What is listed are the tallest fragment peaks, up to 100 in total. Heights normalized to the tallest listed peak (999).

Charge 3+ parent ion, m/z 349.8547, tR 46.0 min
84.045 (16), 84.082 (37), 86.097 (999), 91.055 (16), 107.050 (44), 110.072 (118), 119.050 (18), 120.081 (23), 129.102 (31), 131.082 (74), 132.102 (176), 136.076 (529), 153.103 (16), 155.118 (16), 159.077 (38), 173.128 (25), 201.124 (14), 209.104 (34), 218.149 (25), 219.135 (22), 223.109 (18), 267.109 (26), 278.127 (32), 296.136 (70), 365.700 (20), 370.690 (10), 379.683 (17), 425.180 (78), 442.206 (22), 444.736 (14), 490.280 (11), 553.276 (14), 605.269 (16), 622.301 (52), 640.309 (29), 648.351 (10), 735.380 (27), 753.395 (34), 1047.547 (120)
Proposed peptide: SAHEKLYSL
Match confidence: 99%
Mods: none | Elemental formula: C47H74N12O15 | Calculated monoisotopic mass: 1046.5397 Da | Precursor mass error: +2.5 ppm | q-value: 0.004 | Protein: Regulatory-associated protein of mTOR (RPTOR, Q8N122) | Protein's organism: Homo sapiens | Precursor neutral mass: 1046.542 Da | Residues the ladder does not order: S1-A2, L6-Y7
Peak annotations:
ion	m/z
y1 +L	132.102
y2 +S	219.135
b2 +SA	159.077
b3 +H	296.136
b4 +E	425.180
b5 +K	553.276
y2-H2O	201.124
b3-H2O	278.127
b6-H2O	648.351
a2	131.082
precursor	1047.547
AH internal	209.104
HE internal	267.109
Imm-E-H2O	84.045
Imm-K-NH3	84.082
Imm-L/I	86.097
Imm-H	110.072
Imm-Y	136.076

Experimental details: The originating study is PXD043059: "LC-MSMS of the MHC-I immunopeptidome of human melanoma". The sample was taken from Homo sapiens. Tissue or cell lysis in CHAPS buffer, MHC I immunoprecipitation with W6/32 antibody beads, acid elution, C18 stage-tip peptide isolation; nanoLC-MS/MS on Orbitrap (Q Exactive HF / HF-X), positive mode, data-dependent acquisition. The samples were not digested with a protease.